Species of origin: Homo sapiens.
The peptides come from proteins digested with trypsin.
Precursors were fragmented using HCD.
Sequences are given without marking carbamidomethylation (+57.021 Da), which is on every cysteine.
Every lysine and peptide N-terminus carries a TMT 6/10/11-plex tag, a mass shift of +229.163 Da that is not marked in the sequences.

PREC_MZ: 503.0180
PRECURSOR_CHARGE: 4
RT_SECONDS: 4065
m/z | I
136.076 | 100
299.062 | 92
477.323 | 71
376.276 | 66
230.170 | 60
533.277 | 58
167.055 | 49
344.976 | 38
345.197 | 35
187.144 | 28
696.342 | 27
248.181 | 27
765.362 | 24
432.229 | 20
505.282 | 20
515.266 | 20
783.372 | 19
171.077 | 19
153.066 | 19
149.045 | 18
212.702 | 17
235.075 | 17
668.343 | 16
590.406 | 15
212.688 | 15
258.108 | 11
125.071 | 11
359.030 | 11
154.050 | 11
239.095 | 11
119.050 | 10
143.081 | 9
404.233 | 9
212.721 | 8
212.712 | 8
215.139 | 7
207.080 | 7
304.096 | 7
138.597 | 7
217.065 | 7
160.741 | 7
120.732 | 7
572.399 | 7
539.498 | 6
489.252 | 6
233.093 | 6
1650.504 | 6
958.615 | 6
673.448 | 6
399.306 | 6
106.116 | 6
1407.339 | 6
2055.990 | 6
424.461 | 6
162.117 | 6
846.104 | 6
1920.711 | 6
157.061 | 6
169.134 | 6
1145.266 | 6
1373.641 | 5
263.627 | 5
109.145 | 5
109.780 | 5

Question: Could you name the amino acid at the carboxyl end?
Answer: K, lysine.

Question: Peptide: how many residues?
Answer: Residues: 14.

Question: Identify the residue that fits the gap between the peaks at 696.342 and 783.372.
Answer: The difference is 87.030, which corresponds to serine (S), residue mass 87.032.

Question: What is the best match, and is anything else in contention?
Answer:
  DSTYSM(ox)SSTLTLTK (confidence 0.99)

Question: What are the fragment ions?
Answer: 376.276 = y1; 477.323 = y2; 590.406 = y3; 345.197 = b1; 432.229 = b2; 533.277 = b3; 696.342 = b4; 783.372 = b5; 572.399 = y3-H2O; 673.448 = y4-H2O; 515.266 = b3-H2O; 765.362 = b5-H2O; 404.233 = a2; 505.282 = a3; 668.343 = a4; 187.144 = internal TL-CO; 207.080 = internal SM(ox)-CO; 215.139 = internal TL; 217.065 = internal SM(ox)-H2O; 235.075 = internal SM(ox); 136.076 = immonium Y; 230.170 = tag ion

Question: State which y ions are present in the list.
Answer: y1, y2 and y3.

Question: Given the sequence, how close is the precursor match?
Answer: The deviation from the calculated m/z of 503.0183 is -0.6 ppm.

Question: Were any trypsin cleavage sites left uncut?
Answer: Zero missed sites.

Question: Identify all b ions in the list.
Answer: b1, b2, b3, b4 and b5.